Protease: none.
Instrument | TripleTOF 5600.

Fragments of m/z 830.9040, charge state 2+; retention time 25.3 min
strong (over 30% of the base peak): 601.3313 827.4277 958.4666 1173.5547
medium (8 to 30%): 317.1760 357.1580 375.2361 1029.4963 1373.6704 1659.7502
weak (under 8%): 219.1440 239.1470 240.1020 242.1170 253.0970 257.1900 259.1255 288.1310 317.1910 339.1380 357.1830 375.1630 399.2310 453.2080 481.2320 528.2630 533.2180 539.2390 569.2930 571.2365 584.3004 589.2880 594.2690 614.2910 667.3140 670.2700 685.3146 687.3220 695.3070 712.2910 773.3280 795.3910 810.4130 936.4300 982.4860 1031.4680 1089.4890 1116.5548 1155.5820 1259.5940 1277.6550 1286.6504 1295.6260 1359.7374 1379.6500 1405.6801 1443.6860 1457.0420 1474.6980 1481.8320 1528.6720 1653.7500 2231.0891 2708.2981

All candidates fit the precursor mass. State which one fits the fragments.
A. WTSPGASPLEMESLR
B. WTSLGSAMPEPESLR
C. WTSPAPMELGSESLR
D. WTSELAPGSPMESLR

(B)
Matches (b and y ions) = 7 for A, 12 for B, 6 for C and 6 for D.

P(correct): 99%
Labelled peaks: 288.1310 = b2; 357.1580 = b3-H2O; 375.1630 = b3; 375.2361 = y3; 584.3004 = y5-NH3; 601.3313 = y5; 614.2910 = b6-H2O; 810.4130 = y7-NH3; 827.4277 = y7; 958.4666 = y8; 1029.4963 = y9; 1116.5548 = y10; 1173.5547 = y11; 1286.6504 = y12; 1373.6704 = y13; 1474.6980 = y14